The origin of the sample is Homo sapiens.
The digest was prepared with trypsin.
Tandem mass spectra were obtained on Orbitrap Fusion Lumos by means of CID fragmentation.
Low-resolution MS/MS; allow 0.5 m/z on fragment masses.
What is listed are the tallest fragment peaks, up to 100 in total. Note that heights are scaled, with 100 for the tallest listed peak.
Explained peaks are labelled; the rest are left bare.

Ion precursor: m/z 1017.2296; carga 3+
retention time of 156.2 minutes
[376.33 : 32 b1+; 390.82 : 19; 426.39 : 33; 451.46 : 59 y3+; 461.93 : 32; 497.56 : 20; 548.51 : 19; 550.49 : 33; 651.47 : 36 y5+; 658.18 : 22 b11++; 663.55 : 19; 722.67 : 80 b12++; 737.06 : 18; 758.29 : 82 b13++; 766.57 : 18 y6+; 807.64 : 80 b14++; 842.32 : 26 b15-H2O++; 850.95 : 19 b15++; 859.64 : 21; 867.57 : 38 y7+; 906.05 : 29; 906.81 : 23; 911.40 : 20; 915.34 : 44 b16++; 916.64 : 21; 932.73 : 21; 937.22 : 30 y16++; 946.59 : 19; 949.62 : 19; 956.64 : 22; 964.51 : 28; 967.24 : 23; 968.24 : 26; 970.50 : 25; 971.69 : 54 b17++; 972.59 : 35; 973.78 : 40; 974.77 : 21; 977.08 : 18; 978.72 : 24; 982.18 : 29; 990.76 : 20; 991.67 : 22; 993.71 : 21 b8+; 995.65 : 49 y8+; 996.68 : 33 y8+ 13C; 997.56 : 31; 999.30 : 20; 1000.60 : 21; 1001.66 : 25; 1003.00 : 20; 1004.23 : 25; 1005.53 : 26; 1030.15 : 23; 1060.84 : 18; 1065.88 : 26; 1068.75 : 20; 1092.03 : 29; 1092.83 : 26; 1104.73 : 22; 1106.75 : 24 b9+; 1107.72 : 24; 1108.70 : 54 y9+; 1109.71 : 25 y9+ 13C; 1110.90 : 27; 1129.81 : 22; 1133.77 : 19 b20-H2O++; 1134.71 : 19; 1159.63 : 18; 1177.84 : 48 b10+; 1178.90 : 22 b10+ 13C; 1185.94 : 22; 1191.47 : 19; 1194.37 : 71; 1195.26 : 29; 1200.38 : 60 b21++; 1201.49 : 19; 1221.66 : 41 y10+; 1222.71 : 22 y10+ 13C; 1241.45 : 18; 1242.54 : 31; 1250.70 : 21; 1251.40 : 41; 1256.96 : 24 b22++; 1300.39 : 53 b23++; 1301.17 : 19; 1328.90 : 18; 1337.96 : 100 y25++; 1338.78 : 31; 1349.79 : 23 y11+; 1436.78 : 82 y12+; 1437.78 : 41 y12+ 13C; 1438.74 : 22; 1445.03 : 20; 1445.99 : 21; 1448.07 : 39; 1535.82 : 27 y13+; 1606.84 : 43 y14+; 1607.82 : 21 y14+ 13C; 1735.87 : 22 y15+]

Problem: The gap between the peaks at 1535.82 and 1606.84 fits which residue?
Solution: The match is alanine (A): gap 71.02, residue mass 71.04.

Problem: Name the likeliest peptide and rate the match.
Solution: [TMTpro]-APPPLAAALAHEAVSQLLQTDLSEFR
Estimated probability: 90%